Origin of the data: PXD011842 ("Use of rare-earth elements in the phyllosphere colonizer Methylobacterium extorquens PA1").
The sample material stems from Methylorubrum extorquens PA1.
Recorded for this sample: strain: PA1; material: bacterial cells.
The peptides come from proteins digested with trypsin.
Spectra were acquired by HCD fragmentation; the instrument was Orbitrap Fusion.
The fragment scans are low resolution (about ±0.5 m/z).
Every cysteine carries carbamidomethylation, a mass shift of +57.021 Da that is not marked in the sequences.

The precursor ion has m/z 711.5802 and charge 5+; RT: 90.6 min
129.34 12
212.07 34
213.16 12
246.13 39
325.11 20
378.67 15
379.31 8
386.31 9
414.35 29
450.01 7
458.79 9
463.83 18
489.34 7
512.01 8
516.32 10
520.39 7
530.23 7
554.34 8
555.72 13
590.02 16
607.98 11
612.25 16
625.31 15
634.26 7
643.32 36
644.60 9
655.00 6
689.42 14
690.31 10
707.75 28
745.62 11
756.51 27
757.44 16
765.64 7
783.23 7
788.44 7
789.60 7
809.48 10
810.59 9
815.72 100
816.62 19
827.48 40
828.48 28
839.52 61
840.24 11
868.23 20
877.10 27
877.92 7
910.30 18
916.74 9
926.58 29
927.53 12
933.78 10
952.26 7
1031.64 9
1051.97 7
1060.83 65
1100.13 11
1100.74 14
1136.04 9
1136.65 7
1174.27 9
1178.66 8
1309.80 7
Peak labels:
- 246.13: y2
- 689.42: y6
- 788.44: y7
- 458.79: y8++
- 1031.64: y9
- 516.32: y9++
- 1178.66: y10
- 590.02: y10++
- 1309.80: y11
- 868.23: y15++
- 1060.83: y18++
- 1174.27: y20++
- 783.23: y20+++
- 815.72: y21+++
- 839.52: y22+++
- 877.10: y23+++
- 933.78: y25+++
- 530.23: b5
- 643.32: b6
- 756.51: b7
- 378.67: b7++
- 827.48: b8
- 414.35: b8++
- 926.58: b9
- 463.83: b9++
- 520.39: b10++
- 625.31: b6-H2O
- 809.48: b8-H2O
- 757.44: b7 isotope
- 927.53: b9 isotope
Best match: HGFTSLLAVIAPNLPCKPNTLMFN[Deamidated]KVTINDAR
How sure: probable, 95%
Modifications: deamidation on N24
Intensity explained: 63%
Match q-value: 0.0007
Protein match: 5,6,7,8-tetrahydromethanopterin hydro-lyase (Mchl_2169, B7KXE2)
Order not shown by the fragments: H1-S5, N13-L14, P15-K17, P18-L21, T27-D30, A31-R32